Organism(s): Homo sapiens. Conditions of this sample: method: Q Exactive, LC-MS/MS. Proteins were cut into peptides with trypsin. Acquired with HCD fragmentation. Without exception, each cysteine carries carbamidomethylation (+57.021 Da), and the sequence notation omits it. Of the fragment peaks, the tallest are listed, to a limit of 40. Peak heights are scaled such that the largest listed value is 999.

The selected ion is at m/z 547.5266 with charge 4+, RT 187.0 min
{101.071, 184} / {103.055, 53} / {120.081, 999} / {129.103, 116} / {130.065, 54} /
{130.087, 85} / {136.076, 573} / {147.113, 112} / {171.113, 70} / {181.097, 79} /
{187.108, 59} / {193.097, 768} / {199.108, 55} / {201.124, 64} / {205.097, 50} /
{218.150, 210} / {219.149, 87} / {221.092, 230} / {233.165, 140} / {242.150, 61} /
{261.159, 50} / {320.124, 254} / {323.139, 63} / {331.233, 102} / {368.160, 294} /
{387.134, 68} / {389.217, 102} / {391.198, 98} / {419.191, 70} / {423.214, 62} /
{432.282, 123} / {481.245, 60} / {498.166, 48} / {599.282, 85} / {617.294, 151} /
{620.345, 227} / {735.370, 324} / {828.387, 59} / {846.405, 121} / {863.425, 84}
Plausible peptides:
1. GYFIQPTVFGDVQDGMTIAK 99%
Molecular formula: C100H151N23O30S
Calculated mass: 2186.0718 Da
Bond coverage: 10 of 19
Source protein: Aldehyde dehydrogenase, mitochondrial (ALDH2, P05091)
Species: Homo sapiens
Residues whose order the peaks leave open: G1-Y2, Q5-V12, G15-M16
Interpreted peaks:
{101.071, 184} (immonium Q) / {103.055, 53} (unknown) / {120.081, 999} (immonium F) / {129.103, 116} (y1-H2O) / {130.065, 54} (unknown) /
{130.087, 85} (y1-NH3) / {136.076, 573} (immonium Y) / {147.113, 112} (y1) / {171.113, 70} (int. PT-CO) / {181.097, 79} (int. PT-H2O) /
{187.108, 59} (unknown) / {193.097, 768} (a2) / {199.108, 55} (int. PT) / {201.124, 64} (y2-NH3) / {205.097, 50} (int. FG) /
{218.150, 210} (y2) / {219.149, 87} (unknown) / {221.092, 230} (b2) / {233.165, 140} (int. FI-CO) / {242.150, 61} (int. IQ) /
{261.159, 50} (int. FI) / {320.124, 254} (int. FGD) / {323.139, 63} (unknown) / {331.233, 102} (y3) / {368.160, 294} (b3) /
{387.134, 68} (unknown) / {389.217, 102} (int. FIQ) / {391.198, 98} (unknown) / {419.191, 70} (int. VFGD) / {423.214, 62} (y8-H2O(2+)) /
{432.282, 123} (y4) / {481.245, 60} (b4) / {498.166, 48} (unknown) / {599.282, 85} (unknown) / {617.294, 151} (int. PTVFGD) /
{620.345, 227} (y6) / {735.370, 324} (y7) / {828.387, 59} (unknown) / {846.405, 121} (y8-NH3) / {863.425, 84} (y8)